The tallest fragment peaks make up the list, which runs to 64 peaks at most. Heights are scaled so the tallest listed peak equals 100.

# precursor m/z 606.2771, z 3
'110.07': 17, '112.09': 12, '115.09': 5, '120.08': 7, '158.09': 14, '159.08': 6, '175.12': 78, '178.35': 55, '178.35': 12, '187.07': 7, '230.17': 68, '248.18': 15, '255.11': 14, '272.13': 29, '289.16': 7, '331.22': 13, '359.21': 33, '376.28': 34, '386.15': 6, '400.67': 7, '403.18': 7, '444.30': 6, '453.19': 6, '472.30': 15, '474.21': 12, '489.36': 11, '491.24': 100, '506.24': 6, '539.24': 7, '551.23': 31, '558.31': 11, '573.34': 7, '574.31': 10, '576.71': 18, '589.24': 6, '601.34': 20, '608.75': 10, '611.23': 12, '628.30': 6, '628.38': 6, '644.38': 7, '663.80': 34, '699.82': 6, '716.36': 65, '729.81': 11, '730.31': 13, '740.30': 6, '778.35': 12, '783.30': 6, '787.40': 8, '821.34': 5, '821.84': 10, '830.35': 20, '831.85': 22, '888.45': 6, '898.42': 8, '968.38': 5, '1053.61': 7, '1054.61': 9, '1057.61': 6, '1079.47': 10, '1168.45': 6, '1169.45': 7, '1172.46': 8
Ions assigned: 175.12 (y1 +R) | 289.16 (y2 +N) | 491.24 (y4 +AM) | 778.35 (y7 +TAD) | 551.23 (y10++ +ATE[Cation:Na]) | 608.75 (y11++ +D) | 729.81 (y13++ +LE) | 359.21 (b1 +[TMT6plex]-E) | 472.30 (b2 +L) | 601.34 (b3 +E) | 716.36 (b4 +D) | 787.40 (b5 +A) | 888.45 (b6 +T) | 158.09 (y1-NH3) | 272.13 (y2-NH3) | 403.18 (y3-NH3) | 474.21 (y4-NH3) | 589.24 (y5-NH3) | 331.22 (a1) | 444.30 (a2) | 573.34 (a3) | 159.08 (internal-DA-CO) | 187.07 (internal-DA) | 112.09 (imm. R-NH3) | 230.17 (intact tag) | 730.31 (y13++ isotope)
Match: [TMT6plex]-ELEDATETADAMNR with a sodium ion in place of a proton (+21.982 Da) (unlocalised) (0.90)
Measured neutral mass: 1815.809 Da

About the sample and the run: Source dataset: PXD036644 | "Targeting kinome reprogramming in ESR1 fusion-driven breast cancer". The study's record names Homo sapiens and Mus musculus. Experimental condition: material: patient-derived xenograft tumor; clinical group: ER-positive breast cancer; fraction: 04. The proteins were cleaved with trypsin. The mass spectrometer used was LTQ Orbitrap, with HCD as the fragmentation method.